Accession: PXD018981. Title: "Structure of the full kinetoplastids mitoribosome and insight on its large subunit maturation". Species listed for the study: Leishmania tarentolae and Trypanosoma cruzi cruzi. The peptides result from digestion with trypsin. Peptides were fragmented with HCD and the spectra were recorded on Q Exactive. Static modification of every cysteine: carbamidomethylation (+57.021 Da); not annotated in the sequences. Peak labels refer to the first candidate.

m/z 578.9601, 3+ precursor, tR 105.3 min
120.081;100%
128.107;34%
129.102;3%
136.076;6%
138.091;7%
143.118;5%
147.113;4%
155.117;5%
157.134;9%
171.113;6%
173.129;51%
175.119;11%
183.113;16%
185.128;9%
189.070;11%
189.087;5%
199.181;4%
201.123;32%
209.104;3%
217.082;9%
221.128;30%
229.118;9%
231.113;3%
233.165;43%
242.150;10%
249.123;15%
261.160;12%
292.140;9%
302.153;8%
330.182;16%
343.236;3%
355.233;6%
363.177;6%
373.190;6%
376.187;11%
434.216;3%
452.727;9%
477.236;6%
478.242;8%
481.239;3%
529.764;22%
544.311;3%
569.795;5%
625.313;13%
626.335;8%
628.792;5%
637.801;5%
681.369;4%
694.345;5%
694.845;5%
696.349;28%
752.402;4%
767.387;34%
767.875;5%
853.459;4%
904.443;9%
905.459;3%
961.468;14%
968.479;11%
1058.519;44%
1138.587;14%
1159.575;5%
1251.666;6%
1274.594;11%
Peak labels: 120.081 -> Imm-F; 173.129 -> a2; 1058.519 -> y10; 233.165 -> int FI-CO; 767.387 -> y7; 201.123 -> b2; 221.128 -> int TF-CO; 696.349 -> y6; 529.764 -> y10 2+; 330.182 -> b3-H2O; 183.113 -> b2-H2O; 249.123 -> int TF; 961.468 -> y9; 625.313 -> y5; 261.160 -> int FI; 175.119 -> y1; 968.479 -> b9; 1274.594 -> y12; 376.187 -> int FID; 217.082 -> int DT; 452.727 -> y8 2+; 904.443 -> y8; 292.140 -> int PGH; 229.118 -> int ID; 478.242 -> y4; 477.236 -> int TFID; 363.177 -> int PGHA; 628.792 -> y12-H2O 2+; 1159.575 -> y11; 189.087 -> int DT-CO; 767.875 -> y14 2+; 694.845 -> y13 2+ isotope; 637.801 -> y12 2+; 694.345 -> y13 2+; 209.104 -> int HA; 434.216 -> int PGHAA; 231.113 -> y4-NH3 2+; 481.239 -> y9 2+
Candidate: VTFIDTPGHAAFTAMR
Assignment confidence: high, 99%
Next best: none in contention
Elemental formula: C78H119N21O22S; Calculated monoisotopic mass: 1733.8559 Da; Matched intensity: 77%; Backbone bonds with an ion: 12 of 15; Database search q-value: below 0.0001; Residues whose order the peaks leave open: V1-T2, T13-M15
Likely co-fragmented peptide: MGIAIIGIDTAHNSPVK, charge 3, m/z 579.65; its peaks: 147.113 -> y1; 189.070 -> b2; 302.153 -> b3; 343.236 -> y3; 373.190 -> b4; 544.311 -> y5; 681.369 -> y6; 752.402 -> y7; 1138.587 -> y11; 1251.666 -> y12